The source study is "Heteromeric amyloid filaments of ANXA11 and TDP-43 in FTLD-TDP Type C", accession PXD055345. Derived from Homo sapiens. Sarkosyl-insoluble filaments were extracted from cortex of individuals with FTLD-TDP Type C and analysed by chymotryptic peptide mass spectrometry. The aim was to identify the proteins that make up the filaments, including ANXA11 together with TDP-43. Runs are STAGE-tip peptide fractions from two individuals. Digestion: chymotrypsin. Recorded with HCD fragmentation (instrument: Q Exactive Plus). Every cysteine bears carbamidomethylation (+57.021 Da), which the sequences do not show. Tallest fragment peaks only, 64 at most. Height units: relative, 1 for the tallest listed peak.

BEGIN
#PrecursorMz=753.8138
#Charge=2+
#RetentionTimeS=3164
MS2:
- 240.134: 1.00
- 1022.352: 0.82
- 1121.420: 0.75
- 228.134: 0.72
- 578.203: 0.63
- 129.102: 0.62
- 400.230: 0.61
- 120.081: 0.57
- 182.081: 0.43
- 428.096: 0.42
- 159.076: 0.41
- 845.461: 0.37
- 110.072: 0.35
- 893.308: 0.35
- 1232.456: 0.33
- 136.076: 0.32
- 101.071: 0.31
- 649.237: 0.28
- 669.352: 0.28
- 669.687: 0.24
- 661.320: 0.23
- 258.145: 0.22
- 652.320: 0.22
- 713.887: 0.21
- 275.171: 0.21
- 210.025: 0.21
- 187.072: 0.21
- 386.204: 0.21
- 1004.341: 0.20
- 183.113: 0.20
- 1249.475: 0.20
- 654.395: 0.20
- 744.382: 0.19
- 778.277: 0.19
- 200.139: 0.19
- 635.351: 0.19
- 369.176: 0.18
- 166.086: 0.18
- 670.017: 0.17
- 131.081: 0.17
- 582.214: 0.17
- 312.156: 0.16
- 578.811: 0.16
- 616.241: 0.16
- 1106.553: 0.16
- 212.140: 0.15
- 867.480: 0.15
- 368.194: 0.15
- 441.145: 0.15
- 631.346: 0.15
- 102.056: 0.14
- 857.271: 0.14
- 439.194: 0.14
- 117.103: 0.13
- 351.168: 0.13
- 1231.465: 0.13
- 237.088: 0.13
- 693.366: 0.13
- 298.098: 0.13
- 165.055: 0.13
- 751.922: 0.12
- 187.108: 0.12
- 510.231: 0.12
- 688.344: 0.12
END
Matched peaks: 166.086: y1 +F; 441.145: y3 +CD; 578.203: y4 +H; 649.237: y5 +A; 778.277: y6 +E; 893.308: y7 +N[Deamidated]; 1022.352: y8 +E; 1121.420: y9 +V; 1249.475: y10 +Q; 159.076: b2 +GT; 258.145: b3 +V; 386.204: b4 +Q; 1004.341: y8-H2O; 1231.465: y10-H2O; 1232.456: y10-NH3; 616.241: y10-H2O^2; 240.134: b3-H2O; 368.194: b4-H2O; 369.176: b4-NH3; 131.081: a2; 200.139: int(VQ-CO); 228.134: int(VQ); 298.098: int(HC); 101.071: Imm-Q; 102.056: Imm-E; 110.072: Imm-H; 120.081: Imm-F
What it could be: {"GTVQVEN[Deamidated]EAHCDF": "99%"}
Chemical formula: C62H91N17O25S
Precursor mass error: +2.5 ppm
Matched intensity: 53%
Bond coverage: 10 of 12
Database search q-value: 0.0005
Source protein: Septin-6 (SEPTIN6, Q14141)
Location: 259-271
Observed mass: 1505.613 Da
Order taken from the database: G1-T2, C11-D12